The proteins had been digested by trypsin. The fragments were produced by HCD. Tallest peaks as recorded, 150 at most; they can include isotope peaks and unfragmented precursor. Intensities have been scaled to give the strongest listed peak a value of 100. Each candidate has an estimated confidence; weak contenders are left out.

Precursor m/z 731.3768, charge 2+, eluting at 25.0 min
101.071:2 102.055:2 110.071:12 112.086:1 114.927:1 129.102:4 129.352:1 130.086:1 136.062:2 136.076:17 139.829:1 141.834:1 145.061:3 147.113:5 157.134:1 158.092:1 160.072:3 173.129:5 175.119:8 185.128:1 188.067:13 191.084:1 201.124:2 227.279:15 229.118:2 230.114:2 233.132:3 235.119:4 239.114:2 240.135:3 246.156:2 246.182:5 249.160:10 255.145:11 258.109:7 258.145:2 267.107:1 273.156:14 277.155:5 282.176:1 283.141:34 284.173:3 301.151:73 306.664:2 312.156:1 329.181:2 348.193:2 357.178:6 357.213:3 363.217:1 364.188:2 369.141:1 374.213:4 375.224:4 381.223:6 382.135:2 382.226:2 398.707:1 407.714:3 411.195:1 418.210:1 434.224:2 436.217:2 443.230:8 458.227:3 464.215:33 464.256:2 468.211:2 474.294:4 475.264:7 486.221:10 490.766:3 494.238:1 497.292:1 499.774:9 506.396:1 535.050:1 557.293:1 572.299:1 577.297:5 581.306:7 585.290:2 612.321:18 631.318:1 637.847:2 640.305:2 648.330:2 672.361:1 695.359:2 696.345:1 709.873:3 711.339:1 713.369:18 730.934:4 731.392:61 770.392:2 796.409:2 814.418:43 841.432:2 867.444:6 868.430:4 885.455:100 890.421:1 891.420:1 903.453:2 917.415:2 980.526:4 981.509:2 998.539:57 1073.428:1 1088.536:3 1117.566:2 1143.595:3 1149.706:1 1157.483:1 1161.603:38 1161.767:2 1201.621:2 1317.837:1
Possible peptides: {"[+43.0058]-GSLYIATTHTQAR": "85%"}
PTMs: carbamylation on the N-terminus | Molecular formula: C62H100N20O21 | Monoisotopic mass: 1460.7372 Da | Error: +1.3 ppm | Share of listed intensity explained: 72% | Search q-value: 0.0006 | Stretches of unproven order: G1-S2
Annotation:
| m/z | ion |
|---|---|
| 175.119 | y1 |
| 246.156 | y2 |
| 374.213 | y3 |
| 475.264 | y4 |
| 612.321 | y5 |
| 713.369 | y6 |
| 814.418 | y7 |
| 407.714 | y7(2+) |
| 885.455 | y8 |
| 443.230 | y8(2+) |
| 998.539 | y9 |
| 499.774 | y9(2+) |
| 1161.603 | y10 |
| 581.306 | y10(2+) |
| 637.847 | y11(2+) |
| 188.067 | b2 |
| 301.151 | b3 |
| 464.215 | b4 |
| 577.297 | b5 |
| 648.330 | b6 |
| 1088.536 | b10 |
| 158.092 | y1-17 |
| 695.359 | y6-18 |
| 696.345 | y6-17 |
| 796.409 | y7-18 |
| 398.707 | y7-18(2+) |
| 867.444 | y8-18 |
| 868.430 | y8-17 |
| 434.224 | y8-18(2+) |
| 980.526 | y9-18 |
| 981.509 | y9-17 |
| 490.766 | y9-18(2+) |
| 1143.595 | y10-18 |
| 572.299 | y10-18(2+) |
| 672.361 | y12-18(2+) |
| 283.141 | b3-18 |
| 160.072 | a2 |
| 273.156 | a3 |
| 436.217 | a4 |
| 157.134 | internal IA-28 |
| 173.129 | internal SL-28 |
| 185.128 | internal IA |
| 201.124 | internal SL |
| 230.114 | internal TQ |
| 239.114 | internal TH |
| 249.160 | internal LY-28 |
| 277.155 | internal LY |
| 348.193 | internal YIA |
| 364.188 | internal SLY |
| 101.071 | immonium Q |
| 110.071 | immonium H |
| 112.086 | immonium R-17 |
| 136.076 | immonium Y |